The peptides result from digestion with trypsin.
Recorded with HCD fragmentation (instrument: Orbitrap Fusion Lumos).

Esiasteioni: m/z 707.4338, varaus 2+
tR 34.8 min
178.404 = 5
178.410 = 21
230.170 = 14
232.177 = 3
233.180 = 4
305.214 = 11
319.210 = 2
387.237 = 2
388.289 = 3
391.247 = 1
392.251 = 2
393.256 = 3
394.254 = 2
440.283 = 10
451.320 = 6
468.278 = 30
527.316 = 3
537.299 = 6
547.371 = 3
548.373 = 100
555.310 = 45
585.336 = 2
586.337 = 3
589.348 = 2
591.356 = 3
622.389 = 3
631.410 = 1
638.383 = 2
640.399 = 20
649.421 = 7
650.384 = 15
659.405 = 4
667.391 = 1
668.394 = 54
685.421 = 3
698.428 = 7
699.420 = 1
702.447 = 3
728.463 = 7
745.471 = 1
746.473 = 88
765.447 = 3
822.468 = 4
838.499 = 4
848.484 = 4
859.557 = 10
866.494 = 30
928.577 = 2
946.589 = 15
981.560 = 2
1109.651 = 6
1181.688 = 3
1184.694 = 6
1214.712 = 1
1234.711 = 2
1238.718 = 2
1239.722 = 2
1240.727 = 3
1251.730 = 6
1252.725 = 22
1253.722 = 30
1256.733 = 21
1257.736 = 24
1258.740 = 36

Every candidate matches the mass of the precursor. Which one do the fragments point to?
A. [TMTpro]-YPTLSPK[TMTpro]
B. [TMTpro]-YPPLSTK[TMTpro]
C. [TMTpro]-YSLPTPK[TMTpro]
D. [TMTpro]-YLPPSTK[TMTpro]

C
Ion types: b and y; matched: 5 for A, 3 for B, 11 for C and 3 for D.

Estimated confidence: 0.99
Ion assignments: {"cleaved tag": 305.214, "a1": 440.283, "y1": 451.320, "b1": 468.278, "a2": 527.316, "b2-H2O": 537.299, "y2": 548.373, "b2": 555.310, "y3-H2O": 631.410, "a3": 640.399, "y3": 649.421, "b3-H2O": 650.384, "b3": 668.394, "p-H2O 2+": 698.428, "y4-H2O": 728.463, "y4": 746.473, "b4": 765.447, "a5": 838.499, "b5-H2O": 848.484, "y5": 859.557, "b5": 866.494, "y6-H2O": 928.577, "y6": 946.589}